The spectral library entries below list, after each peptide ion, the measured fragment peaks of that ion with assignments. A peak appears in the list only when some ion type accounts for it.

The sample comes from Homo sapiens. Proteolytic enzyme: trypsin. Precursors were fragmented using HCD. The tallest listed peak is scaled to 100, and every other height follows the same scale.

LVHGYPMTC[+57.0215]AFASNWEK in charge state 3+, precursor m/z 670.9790
110.0711 | 25 (Imm-H); 120.0807 | 100 (Imm-F); 129.1023 | 30 (y_1-H2O); 130.0863 | 18 (y_1-NH3); 133.0431 | 49 (Imm-C(cam)); 136.0759 | 31 (Imm-Y)
147.1129 | 29 (y_1); 159.0918 | 44 (Imm-W); 191.1178 | 22 (int. AF-CO); 219.1125 | 16 (int. AF); 258.1447 | 23 (y_2-H2O); 276.1556 | 21 (y_2)
334.1816 | 44 (b_6++); 350.2190 | 29 (b_3); 358.1517 | 21 (int. HGY); 407.2388 | 22 (b_4); 462.2348 | 31 (y_3); 542.3096 | 21 (a_5)
570.3035 | 76 (b_5); 576.2777 | 24 (y_4); 663.3102 | 57 (y_5); 734.3465 | 70 (y_6); 798.3973 | 30 (b_7); 881.4192 | 75 (y_7)
952.4483 | 30 (y_8); 1130.5101 | 19 (b_10)
Conf.: almost certain, 99%